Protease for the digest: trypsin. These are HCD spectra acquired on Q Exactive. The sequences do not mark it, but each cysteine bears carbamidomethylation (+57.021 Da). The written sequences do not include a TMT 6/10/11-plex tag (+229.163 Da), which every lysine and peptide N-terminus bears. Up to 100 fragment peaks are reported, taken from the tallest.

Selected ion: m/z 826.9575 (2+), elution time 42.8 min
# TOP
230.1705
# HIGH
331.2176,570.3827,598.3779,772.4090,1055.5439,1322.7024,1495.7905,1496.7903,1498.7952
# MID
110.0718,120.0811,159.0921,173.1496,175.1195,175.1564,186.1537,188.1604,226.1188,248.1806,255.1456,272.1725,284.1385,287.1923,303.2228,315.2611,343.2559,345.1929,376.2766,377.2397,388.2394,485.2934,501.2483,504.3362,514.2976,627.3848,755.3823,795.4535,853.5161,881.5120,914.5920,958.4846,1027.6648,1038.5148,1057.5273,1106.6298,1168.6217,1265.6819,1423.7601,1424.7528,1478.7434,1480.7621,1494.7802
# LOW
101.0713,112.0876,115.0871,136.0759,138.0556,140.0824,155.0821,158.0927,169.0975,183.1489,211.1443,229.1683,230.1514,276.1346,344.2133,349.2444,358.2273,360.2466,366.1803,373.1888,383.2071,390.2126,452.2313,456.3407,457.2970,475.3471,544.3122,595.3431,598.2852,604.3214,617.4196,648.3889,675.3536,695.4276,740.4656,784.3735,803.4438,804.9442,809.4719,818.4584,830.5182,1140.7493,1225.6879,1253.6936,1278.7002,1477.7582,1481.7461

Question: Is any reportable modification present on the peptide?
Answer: No modification to report.

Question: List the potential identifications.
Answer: TGPLPWPAGFQPR (prob. 99%)

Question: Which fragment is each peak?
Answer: whole tag (230.1705), y9 (1055.5439), a4 (570.3827), b4 (598.3779), y7 (772.4090), b1 (331.2176), y12 (1322.7024), b2 (388.2394), b6 (881.5120), a6 (853.5161), y2-NH3 (255.1456), y11 (1265.6819), a1 (303.2228), y2 (272.1725), PAGFQ internal (501.2483), imm F (120.0811), y1 (175.1195), y7-NH3 (755.3823), PAG internal (226.1188), b3 (485.2934), y8 (958.4846), imm W (159.0921), y9-NH3 (1038.5148), y10 (1168.6217), b9 (1106.6298), imm Q (101.0713), prec-NH3 2+ (818.4584), b5 (695.4276), a2 (360.2466), FQP internal (373.1888), y1-NH3 (158.0927), y5 (604.3214), AGF internal (276.1346), a10 (1225.6879), imm R-NH3 (112.0876), b10 (1253.6936), PWPA internal (452.2313), a3 (457.2970), y6 (675.3536), y3-NH3 (383.2071)